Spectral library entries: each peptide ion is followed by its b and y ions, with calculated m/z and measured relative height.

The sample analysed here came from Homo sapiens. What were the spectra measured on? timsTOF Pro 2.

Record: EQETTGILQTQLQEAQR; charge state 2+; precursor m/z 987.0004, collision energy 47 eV
503.257 <805> y_4
631.316 <1000> y_5
646.268 <552> b_6
744.400 <578> y_6
759.352 <474> b_7
973.506 <442> y_8
1101.565 <624> y_9
1214.649 <539> y_10
1327.733 <409> y_11
1599.786 <396> b_14

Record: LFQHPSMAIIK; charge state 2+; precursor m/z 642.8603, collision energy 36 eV
260.197 <403> y_2
373.281 <323> y_3
389.218 <293> b_3
444.318 <374> y_4
526.277 <445> b_4
575.359 <255> y_5
623.330 <223> b_5
662.391 <148> y_6
710.362 <277> b_6
759.443 <1000> y_7
841.403 <213> b_7
896.502 <148> y_8
912.440 <277> b_8
1024.561 <274> y_9
1025.524 <306> b_9
1138.608 <190> b_10
1171.629 <239> y_10

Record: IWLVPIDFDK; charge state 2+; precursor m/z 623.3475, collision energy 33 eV
300.171 <154> b_2
413.255 <538> b_3
524.235 <519> y_4
734.372 <1000> y_6
833.440 <238> y_7
946.524 <304> y_8
1132.604 <229> y_9

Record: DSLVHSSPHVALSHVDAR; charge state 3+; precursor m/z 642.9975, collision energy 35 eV
246.156 <415> y_2
316.150 <773> b_3
399.217 <463> y_7++
415.219 <786> b_4
460.251 <629> y_4
480.730 <589> b_9++
530.265 <589> b_10++
552.278 <458> b_5
552.799 <537> y_10++
565.783 <428> b_11++
597.310 <323> y_5
601.325 <301> y_11++
622.325 <463> b_12++
639.310 <231> b_6
644.841 <489> y_12++
684.342 <288> y_6
688.357 <1000> y_13++
726.342 <83> b_7
756.887 <891> y_14++
783.905 <380> b_15++
797.426 <188> y_7
806.421 <755> y_15++
823.394 <223> b_8
841.418 <476> b_16++
868.464 <961> y_8
960.453 <249> b_9
967.532 <712> y_9
1104.591 <249> y_10
1130.559 <135> b_11
1201.644 <218> y_11
1330.675 <245> b_13

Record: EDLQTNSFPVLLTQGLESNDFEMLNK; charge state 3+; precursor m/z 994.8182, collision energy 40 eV
261.156 <300> y_2
358.161 <508> b_3
374.240 <508> y_3
486.219 <564> b_4
505.280 <376> y_4
587.267 <368> b_5
634.323 <108> y_5
698.824 <164> y_12++
701.310 <448> b_6
762.854 <296> y_13++
781.391 <628> y_6
788.342 <200> b_7
813.377 <564> y_14++
869.919 <300> y_15++
896.418 <144> y_7
926.461 <152> y_16++
935.411 <552> b_8
1010.461 <424> y_8
1024.522 <388> y_18++
1097.493 <316> y_9
1098.056 <348> y_19++
1131.532 <484> b_10
1198.594 <100> y_21++
1226.536 <304> y_10
1244.616 <560> b_11
1313.147 <544> y_23++
1339.620 <424> y_11
1357.700 <308> b_12
1396.641 <1000> y_12
1524.700 <272> y_13
1625.748 <132> y_14